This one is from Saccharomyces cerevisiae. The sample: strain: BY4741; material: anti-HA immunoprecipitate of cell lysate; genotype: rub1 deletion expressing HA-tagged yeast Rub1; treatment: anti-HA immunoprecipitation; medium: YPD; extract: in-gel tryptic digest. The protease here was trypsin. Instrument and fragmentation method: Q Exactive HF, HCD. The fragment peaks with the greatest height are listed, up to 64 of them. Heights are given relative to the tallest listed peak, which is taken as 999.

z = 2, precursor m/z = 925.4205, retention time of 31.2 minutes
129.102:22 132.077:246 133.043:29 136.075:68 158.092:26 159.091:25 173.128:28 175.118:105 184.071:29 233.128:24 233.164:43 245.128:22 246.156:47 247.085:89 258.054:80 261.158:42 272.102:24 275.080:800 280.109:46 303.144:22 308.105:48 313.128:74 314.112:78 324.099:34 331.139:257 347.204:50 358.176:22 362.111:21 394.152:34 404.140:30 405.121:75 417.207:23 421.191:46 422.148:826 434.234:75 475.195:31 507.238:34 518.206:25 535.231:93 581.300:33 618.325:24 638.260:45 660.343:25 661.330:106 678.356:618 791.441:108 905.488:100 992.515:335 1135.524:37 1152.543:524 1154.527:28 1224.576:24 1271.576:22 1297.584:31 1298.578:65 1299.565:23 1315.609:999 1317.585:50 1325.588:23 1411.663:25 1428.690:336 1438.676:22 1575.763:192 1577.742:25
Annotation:
y1 175.118
y2 246.156
y3 347.204
y4 434.234
y5 581.300
y6 678.356
y7 791.441
y8 905.488
y9 992.515
y10 1152.543
y11 1315.609
y12 1428.690
y13 1575.763
b2 275.080
b3 422.148
b4 535.231
y1-NH3 158.092
y4-NH3 417.207
y6-H2O 660.343
y6-NH3 661.330
y10-NH3 1135.524
y11-H2O 1297.584
y11-NH3 1298.578
y12-NH3 1411.663
b2-NH3 258.054
b3-H2O 404.140
b3-NH3 405.121
b4-NH3 518.206
a2 247.085
a3 394.152
a4 507.238
int FI-CO 233.164
int PF 245.128
int FI 261.158
int C[Carbamidomethyl]F-CO 280.109
int C[Carbamidomethyl]F 308.105
int YC[Carbamidomethyl] 324.099
int C[Carbamidomethyl]SN 362.111
int C[Carbamidomethyl]FI 421.191
int C[Carbamidomethyl]SNL 475.195
imm C(cam) 133.043
imm Y 136.075
Suggested sequence: NC[Carbamidomethyl]FIYC[Carbamidomethyl]SNLPFSTAR [very high]
Elemental formula: C81H120N22O24S2 | Theoretical neutral mass: 1848.8287 Da | Precursor error: -1.2 ppm | Cleavages seen: 13 of 14 | Protein match: Serine/arginine (SR)-type shuttling mRNA binding protein GBP2 (GBP2, P25555) | Species: Saccharomyces cerevisiae